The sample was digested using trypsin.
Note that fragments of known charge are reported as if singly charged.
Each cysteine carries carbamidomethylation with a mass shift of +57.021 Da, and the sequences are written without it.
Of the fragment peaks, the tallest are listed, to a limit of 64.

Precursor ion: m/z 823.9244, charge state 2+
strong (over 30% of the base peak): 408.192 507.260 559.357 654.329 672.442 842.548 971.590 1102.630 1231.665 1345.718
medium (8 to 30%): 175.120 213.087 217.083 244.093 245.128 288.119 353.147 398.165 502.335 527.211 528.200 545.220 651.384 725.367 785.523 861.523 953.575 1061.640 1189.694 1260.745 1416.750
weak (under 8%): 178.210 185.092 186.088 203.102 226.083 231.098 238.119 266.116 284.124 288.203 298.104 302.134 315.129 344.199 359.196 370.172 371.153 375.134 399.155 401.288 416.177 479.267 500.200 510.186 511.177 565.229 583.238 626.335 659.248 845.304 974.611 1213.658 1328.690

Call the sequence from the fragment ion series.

Given a precursor m/z of 823.9244 and a charge of 2+, the neutral mass equals 1645.834 Da.

Here is the y series, read from the C-terminus and starting from water plus a proton (19.018):
y1 175.120: +156.102 = R
y2 288.203: +113.083 = L/I
y3 401.288: +113.085 = L/I
y4 502.335: +101.047 = T
y5 559.357: +57.022 = G
y6 672.442: +113.085 = L/I
y7 785.523: +113.081 = L/I
y8 842.548: +57.025 = G
y9 971.590: +129.042 = E
y10 1102.630: +131.040 = M
y11 1231.665: +129.035 = E
y12 1345.718: +114.053 = N
y13 1416.750: +71.032 = A
What is left from the last y ion to MH+: 230.09 = perhaps E + T, or M + V (order unknown)

The b series is read from the N-terminus and starts from a proton (1.007):
b2 231.098: +230.091 = perhaps E + T, or M + V (order unknown)
b3 302.134: +71.036 = A
b4 416.177: +114.043 = N
b5 545.220: +129.043 = E

What the steps support is (230.091 Da)ANEMEGLLGTLLR; they leave the rest open. Leu and Ile weigh the same, so both are written L.

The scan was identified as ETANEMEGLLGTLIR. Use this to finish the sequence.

230.091: ET, 230.090 by calculation
Peptide mass: 1645.835 Da (calculated).

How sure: secure, 99%
Marked peaks: y1+ (175.120), y2+ (288.203), y3+ (401.288), y4+ (502.335), y5+ (559.357), y6+ (672.442), y7+ (785.523), y8+ (842.548), y9+ (971.590), y10+ (1102.630), y11+ (1231.665), y12+ (1345.718), y13+ (1416.750), b2+ (231.098), b3+ (302.134), b4+ (416.177), b5+ (545.220), y9-H2O+ (953.575), y11-H2O+ (1213.658), y12-NH3+ (1328.690), b2-H2O+ (213.087), b3-H2O+ (284.124), b4-H2O+ (398.165), b4-NH3+ (399.155), b5-H2O+ (527.211), b8-NH3+ (845.304), a2+ (203.102), int AN (186.088), int NE-H2O (226.083), int NE (244.093), int ANE (315.129), int NEM (375.134)